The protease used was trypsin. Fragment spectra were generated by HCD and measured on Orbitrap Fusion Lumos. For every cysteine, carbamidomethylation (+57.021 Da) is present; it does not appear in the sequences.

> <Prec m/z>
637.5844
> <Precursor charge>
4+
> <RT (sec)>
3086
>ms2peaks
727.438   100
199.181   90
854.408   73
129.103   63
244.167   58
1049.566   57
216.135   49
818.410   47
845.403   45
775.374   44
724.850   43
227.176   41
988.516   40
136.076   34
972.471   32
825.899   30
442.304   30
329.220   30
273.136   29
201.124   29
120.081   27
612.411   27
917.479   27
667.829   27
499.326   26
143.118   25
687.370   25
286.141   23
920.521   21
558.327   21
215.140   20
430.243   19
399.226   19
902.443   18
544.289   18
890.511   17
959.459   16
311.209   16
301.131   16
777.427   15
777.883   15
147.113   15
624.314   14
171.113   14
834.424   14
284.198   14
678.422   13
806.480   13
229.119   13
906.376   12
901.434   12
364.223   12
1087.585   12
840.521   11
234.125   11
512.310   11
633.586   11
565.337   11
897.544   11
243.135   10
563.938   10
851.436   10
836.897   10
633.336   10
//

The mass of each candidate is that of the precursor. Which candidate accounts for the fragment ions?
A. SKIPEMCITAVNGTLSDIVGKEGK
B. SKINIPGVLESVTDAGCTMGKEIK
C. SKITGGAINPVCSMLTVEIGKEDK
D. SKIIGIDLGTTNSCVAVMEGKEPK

SKIIGIDLGTTNSCVAVMEGKEPK, labeled D.

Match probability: 0.99
Fragment annotation: 727.438 b_7 | 199.181 internal II-CO | 854.408 y_16^2 | 129.103 y_1-H2O | 244.167 y_2 | 216.135 b_2 | 818.410 y_7 | 845.403 y_16-H2O^2 | 775.374 y_14^2 | 724.850 y_13^2 | 227.176 internal II | 988.516 y_9 | 825.899 y_15^2 | 442.304 b_4 | 329.220 b_3 | 201.124 internal ID-CO | 612.411 b_6 | 917.479 y_8 | 667.829 y_12^2 | 499.326 b_5 | 143.118 internal IG-CO | 687.370 y_6 | 286.141 internal GID | 558.327 y_5 | 399.226 internal IGID | 902.443 y_17-NH3^2 | 959.459 y_18-H2O^2 | 311.209 b_3-H2O | 147.113 y_1 | 624.314 y_11^2 | 171.113 internal IG | 284.198 internal IIG | 229.119 internal ID | 364.223 b_7^2 | 1087.585 y_10 | 840.521 b_8 | 633.586 p-NH3^4 M+1 | 897.544 b_9 | 633.336 p-NH3^4